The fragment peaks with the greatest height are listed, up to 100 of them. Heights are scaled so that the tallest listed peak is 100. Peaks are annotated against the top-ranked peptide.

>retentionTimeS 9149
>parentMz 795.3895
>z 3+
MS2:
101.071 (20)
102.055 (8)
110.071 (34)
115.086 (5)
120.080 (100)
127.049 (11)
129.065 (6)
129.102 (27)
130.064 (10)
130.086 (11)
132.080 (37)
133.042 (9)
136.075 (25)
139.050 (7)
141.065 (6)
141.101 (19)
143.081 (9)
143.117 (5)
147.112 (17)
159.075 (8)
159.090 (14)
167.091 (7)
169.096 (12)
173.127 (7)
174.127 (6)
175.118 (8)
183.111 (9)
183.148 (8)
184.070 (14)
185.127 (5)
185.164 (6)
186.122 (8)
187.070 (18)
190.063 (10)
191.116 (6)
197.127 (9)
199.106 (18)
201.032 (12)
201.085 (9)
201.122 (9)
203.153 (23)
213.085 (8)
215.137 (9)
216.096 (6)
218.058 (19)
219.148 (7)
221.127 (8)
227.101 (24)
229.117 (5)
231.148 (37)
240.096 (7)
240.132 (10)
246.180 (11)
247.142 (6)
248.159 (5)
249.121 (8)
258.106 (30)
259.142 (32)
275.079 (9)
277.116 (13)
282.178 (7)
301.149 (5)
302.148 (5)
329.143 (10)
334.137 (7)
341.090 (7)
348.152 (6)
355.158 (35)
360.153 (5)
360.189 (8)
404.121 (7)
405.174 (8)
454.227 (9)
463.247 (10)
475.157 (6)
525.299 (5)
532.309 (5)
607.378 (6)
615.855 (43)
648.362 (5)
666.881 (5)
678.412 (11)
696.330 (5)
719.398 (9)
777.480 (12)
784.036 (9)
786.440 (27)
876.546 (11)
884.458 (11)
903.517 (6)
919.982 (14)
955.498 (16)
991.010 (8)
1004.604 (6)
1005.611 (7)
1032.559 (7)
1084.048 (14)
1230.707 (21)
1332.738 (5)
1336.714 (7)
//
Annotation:
* 101.071 = immonium Q
* 102.055 = immonium E
* 120.080 = immonium F
* 129.102 = y1-H2O+
* 130.086 = y1-NH3+
* 133.042 = immonium C(cam)
* 147.112 = y1+
* 190.063 = a2+
* 218.058 = b2+
* 240.096 = GEA-H2O internal
* 248.159 = y2+
* 258.106 = GEA internal
* 275.079 = b3+
* 329.143 = GEAA internal
* 334.137 = DAF internal
* 348.152 = FEA internal
* 404.121 = b4+
* 405.174 = ADAF internal
* 463.247 = y4+
* 475.157 = b5+
* 648.362 = y5+
* 719.398 = y6+
* 884.458 = y16++
* 903.517 = y8+
* 919.982 = y17++
* 955.498 = y18++
* 991.010 = y19++
* 1032.559 = y9+
* 1084.048 = y21++
Top candidate: GC(cam)GEAAADAFVGVFEALAK(cam)SQTK [90%]
Elemental formula: C103H162N28O35S; Theoretical neutral mass: 2383.1478 Da; Precursor error: -0.5 ppm; Matched intensity: 33%; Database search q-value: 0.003; Neutral mass: 2383.147 Da

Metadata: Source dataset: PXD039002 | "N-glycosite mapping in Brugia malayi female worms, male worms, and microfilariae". The biological source of the sample is Brugia malayi. Sample conditions: material: microfilariae; time: microfilariae; treatment: PNGase F deglycosylation in 18O water; extract: total tryptic peptides (no enrichment). The sample was digested using trypsin. Run on Q Exactive, fragmented with HCD.